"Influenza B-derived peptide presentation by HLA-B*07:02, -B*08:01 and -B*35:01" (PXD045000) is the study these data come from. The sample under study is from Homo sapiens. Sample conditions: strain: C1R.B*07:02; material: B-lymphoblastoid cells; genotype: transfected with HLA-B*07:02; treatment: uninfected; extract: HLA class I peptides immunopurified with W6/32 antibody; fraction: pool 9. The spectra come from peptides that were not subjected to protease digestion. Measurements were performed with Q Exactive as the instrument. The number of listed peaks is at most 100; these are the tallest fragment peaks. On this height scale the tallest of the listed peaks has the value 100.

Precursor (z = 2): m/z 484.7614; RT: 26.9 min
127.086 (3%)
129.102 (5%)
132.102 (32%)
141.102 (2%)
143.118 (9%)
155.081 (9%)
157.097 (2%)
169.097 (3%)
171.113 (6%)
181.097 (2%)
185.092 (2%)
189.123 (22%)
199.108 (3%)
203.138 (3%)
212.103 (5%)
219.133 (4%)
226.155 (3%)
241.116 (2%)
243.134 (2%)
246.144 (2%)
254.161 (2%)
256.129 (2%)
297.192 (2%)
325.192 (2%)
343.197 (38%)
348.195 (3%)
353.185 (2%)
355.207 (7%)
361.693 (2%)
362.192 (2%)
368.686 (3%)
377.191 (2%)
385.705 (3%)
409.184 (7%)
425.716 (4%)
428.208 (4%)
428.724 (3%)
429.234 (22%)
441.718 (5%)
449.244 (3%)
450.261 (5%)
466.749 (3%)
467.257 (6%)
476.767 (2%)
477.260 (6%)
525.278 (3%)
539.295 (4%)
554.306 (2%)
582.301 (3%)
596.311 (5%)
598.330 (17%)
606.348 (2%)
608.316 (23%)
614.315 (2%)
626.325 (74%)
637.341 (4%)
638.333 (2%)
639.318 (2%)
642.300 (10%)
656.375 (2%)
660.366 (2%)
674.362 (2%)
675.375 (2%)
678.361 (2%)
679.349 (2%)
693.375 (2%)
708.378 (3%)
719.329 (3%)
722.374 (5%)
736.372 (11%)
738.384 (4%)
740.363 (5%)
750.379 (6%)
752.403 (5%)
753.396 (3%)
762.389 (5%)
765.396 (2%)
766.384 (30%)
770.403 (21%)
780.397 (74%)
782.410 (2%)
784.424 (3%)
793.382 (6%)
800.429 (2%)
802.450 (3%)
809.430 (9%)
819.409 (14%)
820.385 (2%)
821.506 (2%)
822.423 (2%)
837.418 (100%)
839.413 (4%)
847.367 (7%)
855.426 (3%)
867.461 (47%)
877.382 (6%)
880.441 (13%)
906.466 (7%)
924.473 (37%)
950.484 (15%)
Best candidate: TPRPSSPGGL, 99%
Modifications: none | Molecular formula: C41H69N13O14 | Mass error: -0.5 ppm | Intensity explained: 62% | Backbone bonds with an ion: 8 of 9 | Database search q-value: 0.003 | Residues the ladder does not order: P4-S5
Annotated peaks:
y1: 132.10
y2: 189.12
y3: 246.14
y4: 343.20
y7: 614.32
y8: 770.40
y8^2: 385.71
y9: 867.46
b2: 199.11
b3: 355.21
b5: 539.30
b6: 626.33
b7^2: 362.19
b8: 780.40
b9: 837.42
y7-H2O: 596.31
y8-H2O: 752.40
y8-NH3: 753.40
y8-NH3^2: 377.19
b2-H2O: 181.10
b6-H2O: 608.32
b7-H2O^2: 353.19
b8-H2O: 762.39
b9-H2O: 819.41
b9-NH3: 820.39
a2: 171.11
a6: 598.33
a9: 809.43
int PG-CO: 127.09
int PG: 155.08
int PS-CO: 157.10
int PS: 185.09
int PGG: 212.10
int PR: 254.16
int PRPSS: 525.28